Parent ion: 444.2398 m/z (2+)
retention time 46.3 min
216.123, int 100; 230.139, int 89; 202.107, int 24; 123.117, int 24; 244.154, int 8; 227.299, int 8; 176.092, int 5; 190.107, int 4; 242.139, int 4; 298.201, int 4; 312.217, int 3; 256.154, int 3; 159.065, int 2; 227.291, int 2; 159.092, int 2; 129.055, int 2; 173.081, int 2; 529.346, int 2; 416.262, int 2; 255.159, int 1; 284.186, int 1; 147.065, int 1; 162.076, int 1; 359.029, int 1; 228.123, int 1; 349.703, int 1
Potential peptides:
1. GDWLQLR, 0.90
Mods: none | Precursor mass error: -1.2 ppm | Cleavages seen: 2 of 6 | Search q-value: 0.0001 | From protein: Ecto-ADP-ribosyltransferase 4 (ART4, Q93070) | Residues: 264-270 | Species: Homo sapiens | Measured neutral mass: 886.465 Da | Stretches of unproven order: G1-W3, Q5-R7
Matched peaks:
  159.092 W immonium
  349.703 y5-NH3++
  416.262 y3
  529.346 y4

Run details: Source organism: Homo sapiens. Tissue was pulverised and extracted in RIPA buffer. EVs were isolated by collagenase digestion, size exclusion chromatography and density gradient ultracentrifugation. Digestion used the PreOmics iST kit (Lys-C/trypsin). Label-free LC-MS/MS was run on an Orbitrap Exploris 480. Digestion enzyme: trypsin. Mass spectrometer: Orbitrap Exploris 480. Fragmentation method: HCD.